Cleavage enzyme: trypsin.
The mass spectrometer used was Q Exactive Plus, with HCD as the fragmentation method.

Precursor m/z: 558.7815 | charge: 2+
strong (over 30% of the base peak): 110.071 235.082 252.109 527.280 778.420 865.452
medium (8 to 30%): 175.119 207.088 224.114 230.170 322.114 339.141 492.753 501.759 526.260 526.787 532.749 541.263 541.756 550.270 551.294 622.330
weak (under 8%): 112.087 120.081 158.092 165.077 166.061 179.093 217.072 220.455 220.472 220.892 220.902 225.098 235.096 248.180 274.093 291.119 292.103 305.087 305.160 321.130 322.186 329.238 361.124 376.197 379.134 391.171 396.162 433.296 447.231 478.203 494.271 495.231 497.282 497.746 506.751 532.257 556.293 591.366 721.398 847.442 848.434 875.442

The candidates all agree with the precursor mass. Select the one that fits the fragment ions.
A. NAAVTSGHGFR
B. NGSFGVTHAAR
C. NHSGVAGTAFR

Selected: C, NHSGVAGTAFR.

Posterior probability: 99%
Assigned peaks: 110.071 -> imm(H); 112.087 -> imm(R-NH3); 120.081 -> imm(F); 158.092 -> y1-NH3; 175.119 -> y1; 207.088 -> int(HS-H2O); 224.114 -> a2; 225.098 -> int(HS); 235.082 -> b2-NH3; 252.109 -> b2; 305.160 -> y2-NH3; 321.130 -> b3-H2O; 322.114 -> b3-NH3; 322.186 -> y2; 339.141 -> b3; 376.197 -> y3-NH3; 379.134 -> b4-NH3; 396.162 -> b4; 478.203 -> b5-NH3; 492.753 -> y10-H2O^2+; 494.271 -> y4; 495.231 -> b5; 501.759 -> y10^2+; 550.270 -> precursor-NH3^2+; 551.294 -> y5; 622.330 -> y6; 721.398 -> y7; 778.420 -> y8; 847.442 -> y9-H2O; 865.452 -> y9